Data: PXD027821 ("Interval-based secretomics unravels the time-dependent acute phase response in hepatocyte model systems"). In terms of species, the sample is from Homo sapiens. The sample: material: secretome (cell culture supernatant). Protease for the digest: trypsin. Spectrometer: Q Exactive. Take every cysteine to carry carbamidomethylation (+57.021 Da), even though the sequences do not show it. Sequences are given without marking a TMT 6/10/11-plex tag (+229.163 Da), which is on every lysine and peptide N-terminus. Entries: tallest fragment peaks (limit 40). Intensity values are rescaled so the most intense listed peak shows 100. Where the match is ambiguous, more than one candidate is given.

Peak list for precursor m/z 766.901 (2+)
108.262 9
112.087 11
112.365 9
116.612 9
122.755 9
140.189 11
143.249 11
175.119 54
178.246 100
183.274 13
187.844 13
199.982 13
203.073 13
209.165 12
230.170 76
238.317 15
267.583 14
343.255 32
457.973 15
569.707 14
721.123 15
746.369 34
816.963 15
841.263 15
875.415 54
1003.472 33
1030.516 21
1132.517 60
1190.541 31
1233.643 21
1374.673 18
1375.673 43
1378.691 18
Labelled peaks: {"112.087": "Imm-R-NH3", "175.119": "y1", "230.170": "intact tag", "343.255": "b1", "746.369": "b4", "875.415": "b5", "1003.472": "b6", "1030.516": "y8", "1132.517": "b7", "1190.541": "y9"}
Suggested sequence: LCNEEQELLR (prob. 99%)
Modifications: only the fixed ones
Theoretical neutral mass: 1531.7867 Da
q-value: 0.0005
Source protein: Cell division cycle protein 16 homolog (CDC16, Q13042)
Order taken from the database: N3-E4